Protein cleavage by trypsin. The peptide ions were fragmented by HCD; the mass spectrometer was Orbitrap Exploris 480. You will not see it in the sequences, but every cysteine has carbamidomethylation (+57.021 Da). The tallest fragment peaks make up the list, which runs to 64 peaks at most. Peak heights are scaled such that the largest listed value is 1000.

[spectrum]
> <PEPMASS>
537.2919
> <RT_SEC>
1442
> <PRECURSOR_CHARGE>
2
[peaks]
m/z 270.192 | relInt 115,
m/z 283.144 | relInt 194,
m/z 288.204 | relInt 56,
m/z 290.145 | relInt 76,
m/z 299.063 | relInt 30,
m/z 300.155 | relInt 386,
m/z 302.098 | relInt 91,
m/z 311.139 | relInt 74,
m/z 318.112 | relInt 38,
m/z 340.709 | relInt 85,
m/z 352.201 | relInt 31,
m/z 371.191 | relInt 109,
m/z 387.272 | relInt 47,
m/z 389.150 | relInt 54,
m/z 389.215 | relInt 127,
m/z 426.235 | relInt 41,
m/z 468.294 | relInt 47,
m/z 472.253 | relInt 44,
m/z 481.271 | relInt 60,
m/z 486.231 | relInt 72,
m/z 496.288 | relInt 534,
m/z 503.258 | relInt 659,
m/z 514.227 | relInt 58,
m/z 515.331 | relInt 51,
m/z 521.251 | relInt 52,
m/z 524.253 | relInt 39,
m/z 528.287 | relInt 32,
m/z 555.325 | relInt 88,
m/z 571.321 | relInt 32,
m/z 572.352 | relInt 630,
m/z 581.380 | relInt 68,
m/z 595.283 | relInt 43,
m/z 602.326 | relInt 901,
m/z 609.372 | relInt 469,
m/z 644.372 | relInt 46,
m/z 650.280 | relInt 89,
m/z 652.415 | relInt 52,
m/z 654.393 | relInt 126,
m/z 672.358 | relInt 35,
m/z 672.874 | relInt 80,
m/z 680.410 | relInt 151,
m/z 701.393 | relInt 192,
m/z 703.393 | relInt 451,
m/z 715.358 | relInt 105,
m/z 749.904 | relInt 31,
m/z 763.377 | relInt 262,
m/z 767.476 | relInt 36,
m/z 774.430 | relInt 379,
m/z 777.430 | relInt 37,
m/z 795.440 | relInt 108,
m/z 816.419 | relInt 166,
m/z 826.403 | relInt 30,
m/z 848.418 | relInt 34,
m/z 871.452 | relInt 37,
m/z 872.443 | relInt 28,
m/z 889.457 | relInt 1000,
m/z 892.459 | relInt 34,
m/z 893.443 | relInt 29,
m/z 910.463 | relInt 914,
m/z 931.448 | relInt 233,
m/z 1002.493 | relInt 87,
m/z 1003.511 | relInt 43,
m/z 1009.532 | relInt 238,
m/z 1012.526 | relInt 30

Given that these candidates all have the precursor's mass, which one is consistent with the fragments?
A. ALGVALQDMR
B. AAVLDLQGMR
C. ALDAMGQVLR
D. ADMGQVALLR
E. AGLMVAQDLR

ALDAMGQVLR (C). Per candidate, the matched b and y ions number 1 for A, 0 for B, 10 for C, 2 for D and 4 for E.

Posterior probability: 99%
Interpreted peaks:
mz,ion
288.204,y2
387.272,y3
515.331,y4
572.352,y5
703.393,y6
352.201,y6(2+)
774.430,y7
889.457,y8
300.155,b3
371.191,b4
270.192,y2-H2O
555.325,y5-NH3
871.452,y8-H2O
528.287,precursor-H2O(2+)
318.112,int DAM